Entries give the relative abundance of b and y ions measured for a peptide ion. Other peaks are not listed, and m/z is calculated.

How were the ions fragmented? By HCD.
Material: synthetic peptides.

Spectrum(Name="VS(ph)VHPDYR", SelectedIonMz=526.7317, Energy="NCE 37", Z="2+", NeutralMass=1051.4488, mz=[338.182,550.262,344.164,687.321,175.119,453.209,275.635,786.389], y=[1.00,0.72,0.17,0.13,0.08,0.04,0.02,0.02], label=["y2","y4","y5(2+)","y5","y1","y3","y4(2+)","y6"])

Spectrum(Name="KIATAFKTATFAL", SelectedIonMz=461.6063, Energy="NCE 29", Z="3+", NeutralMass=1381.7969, mz=[132.102,203.139,632.377,485.308,517.306,313.223,590.840,242.186,414.271,760.472,466.782,626.358,932.556,861.519,431.263,1033.604], y=[1.00,0.31,0.17,0.11,0.11,0.10,0.10,0.08,0.07,0.06,0.04,0.04,0.04,0.03,0.02,0.01], label=["y1","y2","b6","b5","b10(2+)","b3","b11(2+)","b2","b4","b7","b9(2+)","b12(2+)","b9","b8","b8(2+)","b10"])

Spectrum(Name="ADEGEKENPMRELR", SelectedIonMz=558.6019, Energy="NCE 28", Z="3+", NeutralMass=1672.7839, mz=[679.846,744.367,586.814,187.071,288.203,801.881,458.245,693.801,651.335,522.766,175.119,316.114,401.224,373.135], y=[1.00,0.71,0.48,0.29,0.27,0.27,0.23,0.23,0.21,0.19,0.05,0.05,0.05,0.03], label=["y11(2+)","y12(2+)","y9(2+)","b2","y2","y13(2+)","y7(2+)","b12(2+)","y10(2+)","y8(2+)","y1","b3","y6(2+)","b4"])

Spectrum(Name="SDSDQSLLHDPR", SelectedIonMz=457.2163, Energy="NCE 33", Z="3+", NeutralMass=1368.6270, mz=[272.172,203.066,175.119,637.342,524.258,837.458,750.426,262.632,584.291], y=[1.00,0.15,0.08,0.04,0.03,0.03,0.02,0.01,0.01], label=["y2","b2","y1","y5","y4","y7","y6","y4(2+)","y10(2+)"])